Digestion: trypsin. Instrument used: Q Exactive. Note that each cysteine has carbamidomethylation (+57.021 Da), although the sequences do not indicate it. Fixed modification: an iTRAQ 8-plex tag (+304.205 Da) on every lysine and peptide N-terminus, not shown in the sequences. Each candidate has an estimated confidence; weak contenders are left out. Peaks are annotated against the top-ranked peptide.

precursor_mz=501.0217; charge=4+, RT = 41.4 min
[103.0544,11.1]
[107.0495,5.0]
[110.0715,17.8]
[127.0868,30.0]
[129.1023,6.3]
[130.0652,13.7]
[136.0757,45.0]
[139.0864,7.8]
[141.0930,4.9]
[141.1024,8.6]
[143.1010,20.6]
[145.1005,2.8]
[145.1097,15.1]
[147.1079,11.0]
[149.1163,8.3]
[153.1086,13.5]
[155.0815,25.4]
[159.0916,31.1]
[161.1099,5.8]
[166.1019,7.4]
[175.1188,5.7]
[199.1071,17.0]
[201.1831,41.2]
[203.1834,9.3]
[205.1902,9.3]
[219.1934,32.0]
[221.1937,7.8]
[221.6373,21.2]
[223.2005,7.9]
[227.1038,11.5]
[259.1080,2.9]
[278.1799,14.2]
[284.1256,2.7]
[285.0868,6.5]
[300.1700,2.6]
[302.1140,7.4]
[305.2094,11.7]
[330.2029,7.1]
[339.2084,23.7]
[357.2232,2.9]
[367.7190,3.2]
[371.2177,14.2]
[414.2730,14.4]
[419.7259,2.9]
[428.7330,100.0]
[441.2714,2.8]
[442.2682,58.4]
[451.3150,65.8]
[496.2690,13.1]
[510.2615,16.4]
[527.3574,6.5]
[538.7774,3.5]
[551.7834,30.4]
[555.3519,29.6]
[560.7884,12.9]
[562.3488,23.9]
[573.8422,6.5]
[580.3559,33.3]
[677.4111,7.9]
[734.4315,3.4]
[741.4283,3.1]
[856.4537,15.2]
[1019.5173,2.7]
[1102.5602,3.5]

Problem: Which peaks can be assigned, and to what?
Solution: 451.3150 = y(1) +K, 580.3559 = y(2) +E, 677.4111 = y(3) +P, 339.2084 = y(3)++, 734.4315 = y(4) +G, 367.7190 = y(4)++, 442.2682 = b(1) +H, 221.6373 = b(1)++, 555.3519 = b(2) +L, 278.1799 = b(2)++, 741.4283 = b(3) +W, 371.2177 = b(3)++, 856.4537 = b(4) +D, 428.7330 = b(4)++, 1019.5173 = b(5) +Y, 510.2615 = b(5)++, 560.7884 = b(6)++ +T, 562.3488 = y(2)-H2O, 330.2029 = y(3)-H2O++, 419.7259 = b(4)-H2O++, 1102.5602 = b(6)-H2O, 551.7834 = b(6)-H2O++, 414.2730 = a(1), 527.3574 = a(2), 127.0868 = int GP-CO, 155.0815 = int GP, 300.1700 = int LW, 302.1140 = int WD, 110.0715 = immonium H, 136.0757 = immonium Y, 159.0916 = immonium W, 305.2094 = intact tag

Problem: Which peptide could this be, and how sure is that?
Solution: HLWDYTFGPEK (99%)

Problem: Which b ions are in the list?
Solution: b1, b2, b3, b4, b5 and b6.

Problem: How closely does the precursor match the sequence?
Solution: Calculated m/z: 501.0227; error: -2.0 ppm.